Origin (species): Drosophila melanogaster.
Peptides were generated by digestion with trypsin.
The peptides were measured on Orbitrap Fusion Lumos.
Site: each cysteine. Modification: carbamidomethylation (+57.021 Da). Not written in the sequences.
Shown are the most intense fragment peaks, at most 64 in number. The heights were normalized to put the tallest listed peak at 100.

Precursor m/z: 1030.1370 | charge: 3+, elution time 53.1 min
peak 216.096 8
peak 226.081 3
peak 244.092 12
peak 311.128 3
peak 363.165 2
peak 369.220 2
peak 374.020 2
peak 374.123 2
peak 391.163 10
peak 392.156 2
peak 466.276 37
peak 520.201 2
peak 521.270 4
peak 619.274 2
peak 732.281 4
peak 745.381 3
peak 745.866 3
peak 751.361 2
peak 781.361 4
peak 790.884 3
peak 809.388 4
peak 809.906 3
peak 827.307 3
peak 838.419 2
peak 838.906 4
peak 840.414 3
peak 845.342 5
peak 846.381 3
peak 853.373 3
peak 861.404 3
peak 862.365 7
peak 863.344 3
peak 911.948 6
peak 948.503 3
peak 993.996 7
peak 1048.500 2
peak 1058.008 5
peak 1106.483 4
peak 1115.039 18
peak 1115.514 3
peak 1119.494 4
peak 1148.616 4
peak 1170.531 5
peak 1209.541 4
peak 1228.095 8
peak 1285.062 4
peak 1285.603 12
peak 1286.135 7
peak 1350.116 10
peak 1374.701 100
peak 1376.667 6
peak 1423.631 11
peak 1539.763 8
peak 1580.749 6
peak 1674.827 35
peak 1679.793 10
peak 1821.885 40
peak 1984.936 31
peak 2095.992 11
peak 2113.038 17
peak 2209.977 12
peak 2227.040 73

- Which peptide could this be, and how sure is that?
  NEFEDNINQYFGGADPEGSGPQQKPPPR
Confidence in the match: 99%

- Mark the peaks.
  216.096 a2
226.081 b2-H2O
244.092 b2
363.165 a3
369.220 y3
391.163 b3
466.276 y4
520.201 b4
745.381 y14++
809.388 y16++
845.342 b7-NH3
862.365 b7
1048.500 y20-NH3++
1148.616 y11
1374.701 y13
1674.827 y17
1821.885 y18
1984.936 y19
2095.992 y20-NH3
2113.038 y20
2227.040 y21